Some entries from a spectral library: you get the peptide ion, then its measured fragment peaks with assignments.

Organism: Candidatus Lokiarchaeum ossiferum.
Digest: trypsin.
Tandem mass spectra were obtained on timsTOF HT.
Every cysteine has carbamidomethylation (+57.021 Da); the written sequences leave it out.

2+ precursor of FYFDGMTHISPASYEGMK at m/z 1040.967
240.169 15
279.153 23
283.141 15 a2
304.082 24
335.175 20 y3
349.162 23
414.208 33
429.232 21
464.224 19 y4
498.323 22
516.761 45
561.305 17
574.242 20
610.782 18
685.298 33
697.345 18
726.400 21
728.330 16
729.721 29
733.302 17 a6
734.861 27
740.404 100
754.840 39 y14++
754.856 19
755.356 48
759.875 16
761.289 32 b6
763.409 23
786.332 16
789.894 19
800.409 26
810.101 25
813.376 20
836.452 18
839.386 19
871.486 15
876.405 17
882.400 48 y8
882.415 23
885.892 64 y16++
893.996 18
930.914 21
965.425 21
967.899 19 b17++
969.424 31
969.436 45 y9
971.414 15
988.976 16
999.405 17 b8
1000.068 19
1032.445 24 prec-NH3++
1033.027 20
1042.987 36
1046.020 32
1083.515 17
1112.478 15
1112.494 16 b9
1191.201 30
1201.499 15
1217.192 16
1219.566 17 y11
1255.564 23
1320.586 22
1384.130 16
Probability correct: 99%

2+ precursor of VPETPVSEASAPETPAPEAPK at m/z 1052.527
226.151 22
227.101 16
244.161 10 y2
284.121 14
316.204 10
389.165 9
413.205 15 PVSE internal
415.142 13
427.211 27
427.219 18 b4
427.227 9
434.219 9
542.304 28
567.298 14
599.268 10
623.282 14
623.334 14
623.341 8 b6
623.348 14
709.376 13
709.388 12 y7
710.365 10 b7
729.348 12
738.862 13
741.352 9 y15++
810.438 9 y8
821.403 8 b8-H2O
839.394 13
839.408 9 b8
839.428 16 y17++
890.451 16
890.462 13
910.452 47 b9
954.975 13
955.363 9
955.499 13
963.440 18
979.464 11 b10-H2O
994.516 10
998.228 10
998.500 9
1002.997 13 y20++
1003.008 10
1003.486 15
1023.001 13
1031.509 22
1036.513 19
1036.537 100 y10
1036.580 10
1044.032 23 prec-NH3++
1044.518 13
1054.372 12
1054.519 17
1054.555 29
1068.509 28
1068.524 19 b11
1105.953 11
1108.542 18
1108.564 28
1115.477 9
1194.591 10 y12
1194.612 15
1474.708 12 b15-H2O
1678.796 10
Probability correct: 99%

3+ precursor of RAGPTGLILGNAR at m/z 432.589
229.130 7 y2-NH3
238.385 9
244.085 5
257.150 7
286.155 5
340.156 7
359.128 5
360.198 5 y3
365.185 6
382.184 6
384.172 5
387.201 6
392.178 8
400.190 12 y4-NH3
406.197 6
417.220 81 y4
418.209 11
418.217 15
429.249 5
483.260 6
484.325 28
487.289 8
495.762 5
496.259 5
496.314 5
505.246 6
506.339 7
512.289 13
512.298 6
514.291 8
523.242 7
523.266 5 b6-NH3
530.289 9
530.305 100 y5
538.287 12
538.319 6
540.289 77 b6
551.329 6
563.260 5
581.356 7
582.805 5
599.318 7
608.356 10
609.330 5
625.379 66 a7
626.370 11
626.393 9
627.365 6
633.287 5
635.362 7 b7-H2O
643.385 42 y6
643.403 13
650.323 10
651.371 14
652.413 14
653.373 83 b7
696.424 6
738.461 10 a8
738.470 6
739.451 5 y7-NH3
739.467 17
765.433 6
766.442 7
766.459 36 b8
Probability correct: 99%